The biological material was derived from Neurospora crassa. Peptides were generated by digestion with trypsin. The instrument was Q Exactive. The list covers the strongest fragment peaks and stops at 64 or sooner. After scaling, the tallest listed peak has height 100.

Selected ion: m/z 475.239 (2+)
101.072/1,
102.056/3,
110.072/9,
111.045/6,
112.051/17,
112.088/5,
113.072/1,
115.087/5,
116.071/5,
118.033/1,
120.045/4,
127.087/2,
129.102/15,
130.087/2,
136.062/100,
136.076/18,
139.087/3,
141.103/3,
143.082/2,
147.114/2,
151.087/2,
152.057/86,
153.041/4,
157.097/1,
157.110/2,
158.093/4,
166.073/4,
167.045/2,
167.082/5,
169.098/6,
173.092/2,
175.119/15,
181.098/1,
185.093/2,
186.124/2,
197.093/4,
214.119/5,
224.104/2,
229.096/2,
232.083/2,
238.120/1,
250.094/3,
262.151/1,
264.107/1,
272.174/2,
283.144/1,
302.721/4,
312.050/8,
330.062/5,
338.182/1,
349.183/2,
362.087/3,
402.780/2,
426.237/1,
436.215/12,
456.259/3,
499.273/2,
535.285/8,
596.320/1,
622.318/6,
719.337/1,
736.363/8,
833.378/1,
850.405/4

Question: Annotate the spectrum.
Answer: y_1+ 175.119 | y_2+ 262.151 | y_3+ 349.183 | y_4+ 436.215 | y_5+ 535.285 | y_6+ 622.318 | y_7+ 736.363 | y_8+ 850.405 | b_2+ 214.119 | y_1-H2O+ 157.110 | y_1-NH3+ 158.093 | y_7-NH3+ 719.337 | y_8-NH3+ 833.378 | b_2-NH3+ 197.093 | a_2+ 186.124 | imm. R-NH3 112.088

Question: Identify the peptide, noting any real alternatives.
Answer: VNNSVSSSR
Est. probability: 99%
Also possible: none

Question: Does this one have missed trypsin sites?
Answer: There are none.

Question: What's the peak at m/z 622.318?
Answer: m/z 622.318 is y_6+: the last 6 residues (SVSSSR), charge 1+.